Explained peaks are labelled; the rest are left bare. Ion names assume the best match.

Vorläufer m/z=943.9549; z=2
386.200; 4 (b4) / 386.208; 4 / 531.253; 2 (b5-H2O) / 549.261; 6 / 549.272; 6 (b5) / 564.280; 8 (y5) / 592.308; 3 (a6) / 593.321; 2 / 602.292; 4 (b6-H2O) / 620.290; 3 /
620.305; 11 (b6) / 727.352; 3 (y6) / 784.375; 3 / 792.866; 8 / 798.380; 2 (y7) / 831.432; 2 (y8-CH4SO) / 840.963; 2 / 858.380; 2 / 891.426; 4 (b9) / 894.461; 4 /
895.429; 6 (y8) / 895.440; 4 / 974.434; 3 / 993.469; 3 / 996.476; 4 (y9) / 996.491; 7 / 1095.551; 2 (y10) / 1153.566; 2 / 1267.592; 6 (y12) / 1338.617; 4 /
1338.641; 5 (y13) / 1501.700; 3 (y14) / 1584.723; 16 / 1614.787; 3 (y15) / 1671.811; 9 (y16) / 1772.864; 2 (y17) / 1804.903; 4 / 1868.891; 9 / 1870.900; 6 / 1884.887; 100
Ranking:
* NTGLYAN(+0.98)GVTPAYGNVM(+15.99)K, 0.75
Precursor neutral mass: 1885.895 Da

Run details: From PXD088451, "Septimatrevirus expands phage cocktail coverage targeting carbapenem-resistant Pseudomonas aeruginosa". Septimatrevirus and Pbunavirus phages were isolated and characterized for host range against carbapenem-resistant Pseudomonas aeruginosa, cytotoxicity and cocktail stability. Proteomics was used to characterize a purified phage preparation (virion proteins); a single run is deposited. The enzyme used for digestion was trypsin. Spectrometer: timsTOF HT.